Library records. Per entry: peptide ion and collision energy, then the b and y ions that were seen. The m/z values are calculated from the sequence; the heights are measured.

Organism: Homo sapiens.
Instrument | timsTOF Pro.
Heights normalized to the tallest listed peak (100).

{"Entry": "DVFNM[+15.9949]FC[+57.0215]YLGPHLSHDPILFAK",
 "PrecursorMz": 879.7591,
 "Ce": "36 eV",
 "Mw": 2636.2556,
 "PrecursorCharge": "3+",
 "data": [[215.103, 81, "b2"], [362.171, 28, "b3"], [365.218, 33, "y3"], [470.766, 57, "y8++"], [476.214, 88, "b4"], [478.302, 97, "y4"], [514.282, 100, "y9++"], [570.824, 78, "y10++"], [623.249, 58, "b5"], [687.880, 92, "y12++"], [688.439, 72, "y6"], [716.391, 50, "y13++"], [770.318, 41, "b6"], [772.933, 21, "y14++"], [803.466, 46, "y7"], [849.376, 79, "b14++"], [854.464, 38, "y15++"], [930.348, 19, "b7"], [934.480, 59, "y16++"], [975.419, 71, "b16++"], [1008.014, 76, "y17++"], [1027.557, 10, "y9"], [1081.532, 69, "y18++"], [1093.412, 35, "b8"], [1138.553, 60, "y19++"], [1140.641, 44, "y10"], [1206.496, 31, "b9"], [1212.087, 48, "y20++"], [1277.700, 10, "y11"], [1374.753, 72, "y12"], [1610.713, 41, "b13"]]}

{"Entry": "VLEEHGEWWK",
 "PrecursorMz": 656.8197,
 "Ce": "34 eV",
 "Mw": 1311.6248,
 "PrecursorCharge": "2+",
 "data": [[213.160, 53, "b2"], [333.192, 47, "y2"], [342.202, 46, "b3"], [471.245, 42, "b4"], [519.271, 66, "y3"], [608.304, 48, "b5"], [648.314, 61, "y4"], [665.325, 53, "b6"], [705.336, 100, "y5"], [794.368, 64, "b7"], [842.394, 62, "y6"], [971.437, 40, "y7"], [980.447, 41, "b8"], [1100.480, 38, "y8"], [1166.526, 8, "b9"], [1213.564, 18, "y9"]]}

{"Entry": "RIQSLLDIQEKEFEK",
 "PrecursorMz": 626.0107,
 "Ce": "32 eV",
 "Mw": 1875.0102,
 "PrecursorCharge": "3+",
 "data": [[270.192, 13, "b2"], [356.229, 36, "b6++"], [398.251, 41, "b3"], [405.206, 14, "y6++"], [423.224, 38, "y3"], [469.235, 28, "y7++"], [485.283, 26, "b4"], [525.777, 100, "y8++"], [552.266, 22, "y4"], [583.290, 32, "y9++"], [598.367, 53, "b5"], [662.883, 62, "b11++"], [680.361, 72, "y5"], [711.451, 28, "b6"], [727.404, 40, "b12++"], [800.938, 22, "b13++"], [809.404, 43, "y6"], [826.478, 78, "b7"], [865.460, 23, "b14++"], [937.463, 36, "y7"], [939.562, 32, "b8"], [1165.573, 12, "y9"]]}